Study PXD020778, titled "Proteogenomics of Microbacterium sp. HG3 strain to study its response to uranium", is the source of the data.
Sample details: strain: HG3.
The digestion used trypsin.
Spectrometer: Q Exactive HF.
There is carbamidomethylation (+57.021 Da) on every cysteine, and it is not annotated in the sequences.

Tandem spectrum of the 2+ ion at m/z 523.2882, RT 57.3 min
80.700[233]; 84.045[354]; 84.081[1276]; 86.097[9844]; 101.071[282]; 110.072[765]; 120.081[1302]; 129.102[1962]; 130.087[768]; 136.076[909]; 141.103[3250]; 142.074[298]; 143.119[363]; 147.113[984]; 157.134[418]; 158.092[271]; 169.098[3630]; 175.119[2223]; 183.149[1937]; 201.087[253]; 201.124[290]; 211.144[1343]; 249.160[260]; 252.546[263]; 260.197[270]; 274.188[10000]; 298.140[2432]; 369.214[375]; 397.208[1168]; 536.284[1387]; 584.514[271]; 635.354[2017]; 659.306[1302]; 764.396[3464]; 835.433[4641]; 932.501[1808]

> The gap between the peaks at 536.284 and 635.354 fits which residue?
Gap: 99.070 | Match: valine (V) | Residue mass: 99.068

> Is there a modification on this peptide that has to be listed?
No.

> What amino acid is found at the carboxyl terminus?
Arginine (R)

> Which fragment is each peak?
175.119 -> y1; 274.188 -> y2; 536.284 -> y4; 635.354 -> y5; 764.396 -> y6; 835.433 -> y7; 211.144 -> b2; 158.092 -> y1-NH3; 183.149 -> a2; 141.103 -> internal-PA-CO; 169.098 -> internal-PA; 201.087 -> internal-AE; 298.140 -> internal-PAE; 397.208 -> internal-PAEV; 659.306 -> internal-PAEVFD; 84.045 -> imm. E-H2O; 86.097 -> imm. L/I; 120.081 -> imm. F

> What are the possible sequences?
IPAEVFDVR
Chance of being right: 99%